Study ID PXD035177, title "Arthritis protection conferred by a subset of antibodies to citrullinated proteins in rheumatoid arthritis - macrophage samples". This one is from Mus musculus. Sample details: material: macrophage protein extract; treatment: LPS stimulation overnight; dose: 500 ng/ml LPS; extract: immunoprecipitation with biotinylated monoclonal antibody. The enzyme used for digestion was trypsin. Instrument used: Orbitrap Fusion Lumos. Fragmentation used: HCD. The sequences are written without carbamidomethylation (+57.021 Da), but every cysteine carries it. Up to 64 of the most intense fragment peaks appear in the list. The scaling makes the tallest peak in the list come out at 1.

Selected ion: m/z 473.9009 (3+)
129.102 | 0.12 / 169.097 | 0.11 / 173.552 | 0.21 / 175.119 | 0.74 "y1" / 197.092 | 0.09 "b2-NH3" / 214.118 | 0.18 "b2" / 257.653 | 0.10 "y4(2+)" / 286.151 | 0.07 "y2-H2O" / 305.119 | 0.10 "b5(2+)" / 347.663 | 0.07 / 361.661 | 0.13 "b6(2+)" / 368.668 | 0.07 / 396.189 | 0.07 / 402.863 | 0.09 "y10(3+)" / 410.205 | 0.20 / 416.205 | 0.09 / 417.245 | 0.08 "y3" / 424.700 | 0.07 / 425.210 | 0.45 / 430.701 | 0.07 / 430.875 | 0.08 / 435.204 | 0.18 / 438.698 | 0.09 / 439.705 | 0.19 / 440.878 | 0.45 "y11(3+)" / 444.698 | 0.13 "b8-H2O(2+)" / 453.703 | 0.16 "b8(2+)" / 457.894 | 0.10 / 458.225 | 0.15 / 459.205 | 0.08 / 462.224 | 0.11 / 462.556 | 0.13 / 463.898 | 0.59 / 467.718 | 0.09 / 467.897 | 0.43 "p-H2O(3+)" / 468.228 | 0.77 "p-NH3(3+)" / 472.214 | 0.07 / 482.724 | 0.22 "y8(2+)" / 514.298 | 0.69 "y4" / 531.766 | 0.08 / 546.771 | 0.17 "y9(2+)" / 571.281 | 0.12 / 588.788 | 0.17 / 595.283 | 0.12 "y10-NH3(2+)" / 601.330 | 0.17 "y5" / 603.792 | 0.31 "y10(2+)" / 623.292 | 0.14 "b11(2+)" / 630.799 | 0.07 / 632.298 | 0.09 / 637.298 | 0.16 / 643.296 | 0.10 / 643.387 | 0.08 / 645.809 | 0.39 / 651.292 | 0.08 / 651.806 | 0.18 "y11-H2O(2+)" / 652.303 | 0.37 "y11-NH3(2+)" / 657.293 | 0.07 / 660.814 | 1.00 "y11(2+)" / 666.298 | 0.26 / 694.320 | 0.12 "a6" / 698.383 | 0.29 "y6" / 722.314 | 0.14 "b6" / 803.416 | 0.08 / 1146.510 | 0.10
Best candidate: VNNKDLPSPIER and a calcium ion in place of two protons (+37.947 Da), position not fixed by the fragments
Reliability: probable